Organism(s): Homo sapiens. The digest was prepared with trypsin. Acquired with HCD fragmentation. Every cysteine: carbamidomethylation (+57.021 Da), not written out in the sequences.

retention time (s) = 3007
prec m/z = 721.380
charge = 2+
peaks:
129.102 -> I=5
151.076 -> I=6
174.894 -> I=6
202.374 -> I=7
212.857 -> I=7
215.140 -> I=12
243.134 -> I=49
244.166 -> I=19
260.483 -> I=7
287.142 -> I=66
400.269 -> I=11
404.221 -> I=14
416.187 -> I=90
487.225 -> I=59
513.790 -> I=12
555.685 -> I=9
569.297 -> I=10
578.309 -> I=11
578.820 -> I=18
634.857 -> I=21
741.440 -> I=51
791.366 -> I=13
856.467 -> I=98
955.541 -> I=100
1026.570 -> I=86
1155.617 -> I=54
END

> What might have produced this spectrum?
(+42.01)-MIEAVDNNLRPK
Probability: 0.99
Not ruled out: none

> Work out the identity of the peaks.
- 244.166: y_2
- 400.269: y_3
- 741.440: y_6
- 856.467: y_7
- 955.541: y_8
- 1026.570: y_9
- 513.790: y_9++
- 1155.617: y_10
- 578.309: y_10++
- 634.857: y_11++
- 287.142: b_2
- 416.187: b_3
- 487.225: b_4
- 129.102: y_1-H2O
- 215.140: int IE-CO
- 243.134: int IE

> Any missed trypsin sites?
No site was missed.